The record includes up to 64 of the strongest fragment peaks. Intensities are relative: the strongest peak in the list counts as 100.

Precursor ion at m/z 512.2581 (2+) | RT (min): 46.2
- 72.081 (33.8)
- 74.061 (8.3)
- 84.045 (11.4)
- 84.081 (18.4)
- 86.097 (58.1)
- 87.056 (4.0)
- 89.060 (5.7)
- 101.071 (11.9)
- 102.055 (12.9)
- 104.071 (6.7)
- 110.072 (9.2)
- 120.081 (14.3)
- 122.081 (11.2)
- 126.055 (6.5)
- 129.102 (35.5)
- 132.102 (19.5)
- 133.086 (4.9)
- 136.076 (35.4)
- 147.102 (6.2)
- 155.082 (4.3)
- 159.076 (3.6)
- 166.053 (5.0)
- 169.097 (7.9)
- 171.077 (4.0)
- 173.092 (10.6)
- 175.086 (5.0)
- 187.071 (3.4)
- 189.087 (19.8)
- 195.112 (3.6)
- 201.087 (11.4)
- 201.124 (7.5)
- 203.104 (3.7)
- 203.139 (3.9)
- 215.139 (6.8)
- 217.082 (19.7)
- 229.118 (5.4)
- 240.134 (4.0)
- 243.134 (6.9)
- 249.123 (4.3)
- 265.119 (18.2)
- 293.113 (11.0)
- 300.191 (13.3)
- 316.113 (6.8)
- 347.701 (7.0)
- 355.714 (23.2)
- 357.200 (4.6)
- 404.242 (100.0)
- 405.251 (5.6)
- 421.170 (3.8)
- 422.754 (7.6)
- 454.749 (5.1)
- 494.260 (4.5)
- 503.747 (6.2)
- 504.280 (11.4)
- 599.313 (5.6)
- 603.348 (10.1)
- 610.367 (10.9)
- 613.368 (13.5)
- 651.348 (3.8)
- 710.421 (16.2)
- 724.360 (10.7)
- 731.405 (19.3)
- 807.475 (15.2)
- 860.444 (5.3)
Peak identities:
y1 +L: 132.102
y4 +SER: 504.280
y5 +V: 603.348
y6 +Q: 731.405
y7 +E: 860.444
b2 +YE: 293.113
b3 +Q: 421.170
y6-H2O 2+: 357.200
a2: 265.119
precursor-NH3 2+: 503.747
immonium V: 72.081
immonium E-H2O: 84.045
immonium L/I: 86.097
immonium Q: 101.071
immonium E: 102.055
immonium Y: 136.076
Sequences that fit: {"YEQVSERL": "firm"}
Modified residues: none; Molecular formula: C44H70N12O16; Theoretical neutral mass: 1022.5033 Da; Mass error: -1.6 ppm; Cleavages seen: 5 of 7; Species: Homo sapiens; Measured neutral mass: 1022.502 Da

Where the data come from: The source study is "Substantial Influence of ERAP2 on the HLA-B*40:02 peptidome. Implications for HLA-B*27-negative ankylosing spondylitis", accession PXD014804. The sample is from Homo sapiens. Recorded for this sample: strain: HMy2.C1R transfected with HLA-B*40:02; material: B lymphoblastoid cells; extract: HLA class I-bound peptides (W6/32 immunoaffinity, acid elution). Measurement was carried out with no protease digestion. Data were collected with HCD fragmentation on Q Exactive.